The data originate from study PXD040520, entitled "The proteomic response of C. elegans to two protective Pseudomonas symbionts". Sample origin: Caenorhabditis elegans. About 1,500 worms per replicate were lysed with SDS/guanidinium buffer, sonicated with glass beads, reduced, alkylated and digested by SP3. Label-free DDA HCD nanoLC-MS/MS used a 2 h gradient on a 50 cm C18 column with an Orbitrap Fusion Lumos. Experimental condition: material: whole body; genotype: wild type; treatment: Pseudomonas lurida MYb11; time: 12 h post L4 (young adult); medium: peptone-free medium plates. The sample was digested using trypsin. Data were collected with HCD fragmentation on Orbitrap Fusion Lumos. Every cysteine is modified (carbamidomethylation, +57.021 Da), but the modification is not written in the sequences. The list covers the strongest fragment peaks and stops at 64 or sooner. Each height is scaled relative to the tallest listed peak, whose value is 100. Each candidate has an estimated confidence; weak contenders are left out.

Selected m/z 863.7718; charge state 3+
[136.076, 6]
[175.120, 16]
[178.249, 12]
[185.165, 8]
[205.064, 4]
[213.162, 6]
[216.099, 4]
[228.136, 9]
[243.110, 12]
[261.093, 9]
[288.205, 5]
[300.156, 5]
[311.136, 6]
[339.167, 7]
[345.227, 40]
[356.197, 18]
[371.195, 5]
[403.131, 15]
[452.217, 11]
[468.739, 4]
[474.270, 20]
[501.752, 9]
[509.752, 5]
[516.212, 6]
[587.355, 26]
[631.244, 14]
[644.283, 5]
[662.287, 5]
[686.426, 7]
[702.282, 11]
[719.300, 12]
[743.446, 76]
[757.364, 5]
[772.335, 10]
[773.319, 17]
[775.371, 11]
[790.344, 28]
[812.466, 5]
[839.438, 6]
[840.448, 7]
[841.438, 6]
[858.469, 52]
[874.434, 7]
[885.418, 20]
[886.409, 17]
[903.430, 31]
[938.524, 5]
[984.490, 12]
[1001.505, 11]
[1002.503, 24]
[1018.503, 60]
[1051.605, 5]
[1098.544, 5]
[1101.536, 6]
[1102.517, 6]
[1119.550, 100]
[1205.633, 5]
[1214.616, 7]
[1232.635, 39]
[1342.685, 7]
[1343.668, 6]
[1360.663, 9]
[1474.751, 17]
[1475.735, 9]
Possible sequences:
1. QSGM[+15.9949]IDAALVLNQLTCN[+0.9840]GVLEGIR, 0.99
Formula: C108H185N31O38S2; Error: -0.1 ppm; Share of listed intensity explained: 83%; Bonds covered: 17 of 23; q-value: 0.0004; Measured neutral mass: 2588.294 Da; Order not shown by the fragments: Q1-S2, G3-A7, N12-Q13
Fragment assignments: 1119.550: y10, 743.446: y7, 1018.503: y9, 858.469: y8, 345.227: y3, 1232.635: y11, 903.430: b9, 790.344: b8, 587.355: y5, 1002.503: b10, 474.270: y4, 885.418: b9-18, 356.197: internal LNQ, 886.409: b9-17, 773.319: b8-17, 1474.751: y13, 175.120: y1, 403.131: b4-17, 631.244: b6-17, 719.300: b7, 984.490: b10-18, 243.110: internal NQ, 702.282: b7-17, 772.335: b8-18, 228.136: internal LN, 185.165: internal LV-28, 1342.685: y12-18, 1214.616: y11-18, 686.426: y6, 213.162: internal LV, 1343.668: y12-17, 1101.536: y10-18, 1102.517: y10-17, 841.438: y8-17, 516.212: b5-17, 371.195: internal IDAA, 300.156: internal IDA, 1098.544: b11-17, 509.752: y9^2, 288.205: y2, 216.099: b2, 205.064: internal GM[+15.9949]